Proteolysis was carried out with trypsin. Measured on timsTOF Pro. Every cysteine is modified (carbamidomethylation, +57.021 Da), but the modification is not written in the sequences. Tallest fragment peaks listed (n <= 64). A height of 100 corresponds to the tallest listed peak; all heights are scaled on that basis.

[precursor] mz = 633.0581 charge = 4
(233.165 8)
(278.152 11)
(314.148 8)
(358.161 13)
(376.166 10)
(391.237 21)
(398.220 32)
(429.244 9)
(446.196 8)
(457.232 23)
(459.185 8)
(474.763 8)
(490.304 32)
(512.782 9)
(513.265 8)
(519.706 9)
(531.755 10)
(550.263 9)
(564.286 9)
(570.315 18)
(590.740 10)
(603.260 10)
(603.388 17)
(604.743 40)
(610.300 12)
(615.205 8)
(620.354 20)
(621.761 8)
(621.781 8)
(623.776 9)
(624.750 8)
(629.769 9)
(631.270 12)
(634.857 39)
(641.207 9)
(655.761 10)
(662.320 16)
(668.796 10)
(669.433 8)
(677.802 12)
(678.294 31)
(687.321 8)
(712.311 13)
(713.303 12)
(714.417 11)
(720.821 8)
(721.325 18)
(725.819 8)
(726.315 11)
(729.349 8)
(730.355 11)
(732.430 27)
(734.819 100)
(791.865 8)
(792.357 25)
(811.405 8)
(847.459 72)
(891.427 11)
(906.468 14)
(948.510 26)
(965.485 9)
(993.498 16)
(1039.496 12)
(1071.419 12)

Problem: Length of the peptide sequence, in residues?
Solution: 22 residues in total.

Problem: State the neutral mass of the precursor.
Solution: The value is 2528.203 Da, the product of (m/z − 1.00728) and 4.

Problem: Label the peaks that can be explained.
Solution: 233.165 a2, 278.152 y2, 358.161 internal DEL, 391.237 y3, 398.220 b3, 457.232 internal DELV, 474.763 y8(2+), 490.304 y4, 531.755 b9-H2O(2+), 603.388 y5, 610.300 b5-H2O, 668.796 b12-H2O(2+), 677.802 b12(2+), 714.417 y6-H2O, 725.819 b13-H2O(2+), 726.315 b13-NH3(2+), 729.349 b6, 732.430 y6, 734.819 b13(2+), 847.459 y7, 948.510 y8, 965.485 b8

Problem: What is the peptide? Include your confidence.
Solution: IFHTETVHDCGGNITDELVIMK (confident, 99%)

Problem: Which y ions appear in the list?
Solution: y2, y3, y4, y5, y6, y7 and y8.

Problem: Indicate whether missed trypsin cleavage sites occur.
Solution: Missed sites: 0.

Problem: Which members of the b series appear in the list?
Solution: b3, b6, b8, b12 and b13.